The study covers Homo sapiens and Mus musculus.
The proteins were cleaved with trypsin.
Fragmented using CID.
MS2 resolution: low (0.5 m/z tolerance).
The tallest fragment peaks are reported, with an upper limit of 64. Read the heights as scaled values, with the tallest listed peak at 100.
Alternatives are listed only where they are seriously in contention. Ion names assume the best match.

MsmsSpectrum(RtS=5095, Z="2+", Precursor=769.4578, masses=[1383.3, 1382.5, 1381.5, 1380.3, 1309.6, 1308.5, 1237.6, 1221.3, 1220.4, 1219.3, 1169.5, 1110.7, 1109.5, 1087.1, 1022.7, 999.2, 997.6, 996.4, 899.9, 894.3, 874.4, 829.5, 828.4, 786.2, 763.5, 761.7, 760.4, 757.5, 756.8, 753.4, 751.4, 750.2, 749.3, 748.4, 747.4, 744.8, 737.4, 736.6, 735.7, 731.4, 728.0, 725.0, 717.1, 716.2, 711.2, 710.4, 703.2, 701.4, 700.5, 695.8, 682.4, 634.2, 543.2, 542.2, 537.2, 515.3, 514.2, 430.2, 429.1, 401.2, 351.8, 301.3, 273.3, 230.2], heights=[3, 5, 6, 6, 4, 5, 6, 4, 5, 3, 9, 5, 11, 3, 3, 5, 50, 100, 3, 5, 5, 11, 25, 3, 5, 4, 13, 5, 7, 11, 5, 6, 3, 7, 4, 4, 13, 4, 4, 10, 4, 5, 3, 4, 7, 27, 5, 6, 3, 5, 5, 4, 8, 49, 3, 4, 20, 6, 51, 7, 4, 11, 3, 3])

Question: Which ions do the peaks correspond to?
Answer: y5 = 537.2, y6 +P = 634.2, y7 +P = 731.4, y8 +P = 828.4, y10 +PA = 996.4, y11 +L = 1109.5, y12 +Q = 1237.6, b1 +(tmt)-A = 301.3, b2 +Q = 429.1, b3 +L = 542.2, b5 +PA = 710.4, b10 = 1169.5, a1 = 273.3, a2 = 401.2, a3 = 514.2, a5 = 682.4, p-H2O++ = 760.4, b2 isotope = 430.2, b3 isotope = 543.2, b5 isotope = 711.2, y8 isotope = 829.5, y10 isotope = 997.6

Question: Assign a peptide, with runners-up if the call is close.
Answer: (tmt)-AQLPAPPPPAPPR
Probability correct: 99%

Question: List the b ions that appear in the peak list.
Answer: b1, b2, b3, b5 and b10.

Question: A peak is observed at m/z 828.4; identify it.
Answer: m/z 828.4 is due to y8, that is, the last 8 residues (PPPPAPPR), charge 1+.